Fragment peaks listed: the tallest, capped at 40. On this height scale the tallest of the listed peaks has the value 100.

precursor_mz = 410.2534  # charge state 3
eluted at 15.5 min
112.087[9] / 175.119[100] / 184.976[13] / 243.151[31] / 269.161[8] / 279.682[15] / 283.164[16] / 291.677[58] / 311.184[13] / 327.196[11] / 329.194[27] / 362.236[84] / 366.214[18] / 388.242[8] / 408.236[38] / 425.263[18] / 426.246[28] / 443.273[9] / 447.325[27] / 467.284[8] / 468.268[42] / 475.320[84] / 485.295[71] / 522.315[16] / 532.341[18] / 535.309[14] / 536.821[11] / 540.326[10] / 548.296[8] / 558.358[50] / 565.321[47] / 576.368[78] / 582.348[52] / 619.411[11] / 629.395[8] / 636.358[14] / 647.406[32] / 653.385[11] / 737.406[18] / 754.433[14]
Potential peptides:
1) (+304.21)-GITAPPGRR - 99%
PTMs: a TMTpro tag on the N-terminus | Precursor error: +0.9 ppm | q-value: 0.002 | Source protein: Succinate--CoA ligase [ADP/GDP-forming] subunit alpha, mitochondrial (Suclg1, Q9WUM5) | Organism: Mus musculus | Measured neutral mass: 1227.738 Da | Peptide ends: one end was not made by the enzyme | Residues the ladder does not order: G7-R8
Labelled peaks:
112.087 → imm R-NH3
175.119 → y1
243.151 → y4++
283.164 → y5-NH3++
291.677 → y5++
311.184 → internal PGR
327.196 → y6++
362.236 → b1
388.242 → y3
408.236 → internal PPGR
447.325 → a2
467.284 → y4-H2O
468.268 → y4-NH3
475.320 → b2
485.295 → y4
558.358 → b3-H2O
565.321 → y5-NH3
576.368 → b3
582.348 → y5
619.411 → a4
629.395 → b4-H2O
636.358 → y6-NH3
647.406 → b4
653.385 → y6
737.406 → y7-NH3
754.433 → y7

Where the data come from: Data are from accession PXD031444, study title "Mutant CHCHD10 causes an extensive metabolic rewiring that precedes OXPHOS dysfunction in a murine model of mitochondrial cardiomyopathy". Sample: Mus musculus. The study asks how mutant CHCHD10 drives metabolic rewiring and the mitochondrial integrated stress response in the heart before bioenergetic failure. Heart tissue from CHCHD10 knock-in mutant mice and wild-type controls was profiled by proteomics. The sample: material: heart. The digesting enzyme was trypsin. Spectra were recorded on Orbitrap Fusion Lumos using HCD fragmentation.